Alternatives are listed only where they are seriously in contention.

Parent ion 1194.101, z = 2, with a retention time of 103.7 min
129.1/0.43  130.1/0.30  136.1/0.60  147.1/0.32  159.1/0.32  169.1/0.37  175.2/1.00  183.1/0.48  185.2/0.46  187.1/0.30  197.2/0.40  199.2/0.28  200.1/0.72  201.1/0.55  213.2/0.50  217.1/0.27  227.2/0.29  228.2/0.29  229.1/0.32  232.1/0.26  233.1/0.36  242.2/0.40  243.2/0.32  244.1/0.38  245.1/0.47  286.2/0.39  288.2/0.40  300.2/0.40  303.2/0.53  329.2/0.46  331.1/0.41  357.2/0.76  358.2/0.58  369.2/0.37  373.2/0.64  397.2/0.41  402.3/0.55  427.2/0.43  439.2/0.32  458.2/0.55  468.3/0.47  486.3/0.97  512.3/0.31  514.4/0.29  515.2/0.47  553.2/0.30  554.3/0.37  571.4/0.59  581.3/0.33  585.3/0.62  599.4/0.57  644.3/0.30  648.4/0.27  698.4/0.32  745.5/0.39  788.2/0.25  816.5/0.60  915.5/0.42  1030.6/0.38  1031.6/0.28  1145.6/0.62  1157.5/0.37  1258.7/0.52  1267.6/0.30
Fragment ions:
- 175.2: y1
- 242.2: b3
- 303.2: y2
- 357.2: b4
- 402.3: y3
- 486.3: b5
- 515.2: y4
- 581.3: b6-H2O
- 599.4: b6
- 644.3: y5
- 698.4: b7
- 745.5: y6
- 788.2: y14++
- 816.5: y7
- 915.5: y8
- 1030.6: y9
- 1031.6: y9 isotope
- 1145.6: y10
- 1258.7: y11
Peptide call: LGADEIVNSTEIDDVATEIVQR
Match probability: 99%
Competing matches: none
PTMs: none
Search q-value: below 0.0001
Protein: Alcohol dehydrogenase (MSMEG_2048, A0QU20)
Position in protein: 207-228
Observed mass: 2386.187 Da

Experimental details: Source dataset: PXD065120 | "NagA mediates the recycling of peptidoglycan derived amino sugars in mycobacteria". Species sampled: Mycolicibacterium smegmatis. Sample details: material: whole cells; medium: Middlebrook 7H9; time: mid-exponential phase (OD600 0.8); genotype: wild type. Digested with trypsin. Instrument for these spectra: Orbitrap Fusion. Fragment tolerance: 0.5 m/z.